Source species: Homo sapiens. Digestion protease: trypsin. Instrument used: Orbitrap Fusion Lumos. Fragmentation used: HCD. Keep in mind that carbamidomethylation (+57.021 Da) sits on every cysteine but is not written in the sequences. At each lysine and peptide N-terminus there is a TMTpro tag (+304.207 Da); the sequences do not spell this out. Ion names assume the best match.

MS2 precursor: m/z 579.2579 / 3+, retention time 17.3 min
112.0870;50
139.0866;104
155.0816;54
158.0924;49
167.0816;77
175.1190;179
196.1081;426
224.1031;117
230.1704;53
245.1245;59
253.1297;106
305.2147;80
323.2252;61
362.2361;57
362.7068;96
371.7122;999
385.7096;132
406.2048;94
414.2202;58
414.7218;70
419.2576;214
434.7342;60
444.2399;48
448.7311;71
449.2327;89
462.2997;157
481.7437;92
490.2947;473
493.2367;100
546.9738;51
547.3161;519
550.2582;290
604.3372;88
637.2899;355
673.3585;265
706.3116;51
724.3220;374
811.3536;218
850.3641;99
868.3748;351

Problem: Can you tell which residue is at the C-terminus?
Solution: R, arginine.

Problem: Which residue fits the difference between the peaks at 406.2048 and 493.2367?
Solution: Gap of 87.0319 observed, consistent with residue mass 87.0320 for serine (S).

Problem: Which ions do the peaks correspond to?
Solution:
y1	175.12
y4	406.20
y5	493.24
y6	550.26
y7	637.29
y8	724.32
y9	811.35
b1	362.24
b2	419.26
b3	490.29
b4	547.32
b5	604.34
y1-NH3	158.09
y2-NH3	245.12
y8-H2O	706.31
b6-H3PO4	673.36
a3	462.30
PG internal	155.08
imm(R-NH3)	112.09
intact tag	305.21

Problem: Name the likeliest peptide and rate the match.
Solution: GGAGGS[+79.9663]PGSSSGSGSSR
ID confidence: confident

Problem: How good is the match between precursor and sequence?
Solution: The computed m/z is 579.2571; the error is therefore +1.4 ppm.

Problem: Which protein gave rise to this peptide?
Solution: Protein phosphatase 1 regulatory subunit 14C (PPP1R14C, Q8TAE6), residues 28 to 44.

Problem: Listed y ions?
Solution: y1, y4, y5, y6, y7, y8 and y9.

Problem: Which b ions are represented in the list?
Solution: b1, b2, b3, b4 and b5.